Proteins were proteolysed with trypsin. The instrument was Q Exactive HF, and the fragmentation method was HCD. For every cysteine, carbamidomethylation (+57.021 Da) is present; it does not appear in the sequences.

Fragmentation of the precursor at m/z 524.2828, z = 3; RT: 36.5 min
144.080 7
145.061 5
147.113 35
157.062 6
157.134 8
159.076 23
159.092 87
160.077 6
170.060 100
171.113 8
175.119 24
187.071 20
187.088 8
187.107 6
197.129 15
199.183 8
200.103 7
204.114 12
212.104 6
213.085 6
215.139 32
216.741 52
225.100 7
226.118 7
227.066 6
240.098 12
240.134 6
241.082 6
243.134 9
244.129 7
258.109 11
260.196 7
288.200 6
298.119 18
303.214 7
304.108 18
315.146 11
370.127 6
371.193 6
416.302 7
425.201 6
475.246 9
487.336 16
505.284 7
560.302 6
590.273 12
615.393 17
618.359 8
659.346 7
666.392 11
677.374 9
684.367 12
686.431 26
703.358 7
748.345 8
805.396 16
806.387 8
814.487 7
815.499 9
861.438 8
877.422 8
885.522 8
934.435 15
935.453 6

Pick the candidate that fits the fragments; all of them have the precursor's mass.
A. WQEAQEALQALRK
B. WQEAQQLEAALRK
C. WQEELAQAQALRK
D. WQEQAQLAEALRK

Select C (WQEELAQAQALRK).

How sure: confident
Ions assigned: 159.09 immonium W, 147.11 y1, 686.43 y6, 298.12 b2-NH3, 615.39 y5, 487.34 y4, 684.37 y12-NH3(2+), 315.15 b2, 885.52 y8, 814.49 y7, 303.21 y2, 416.30 y3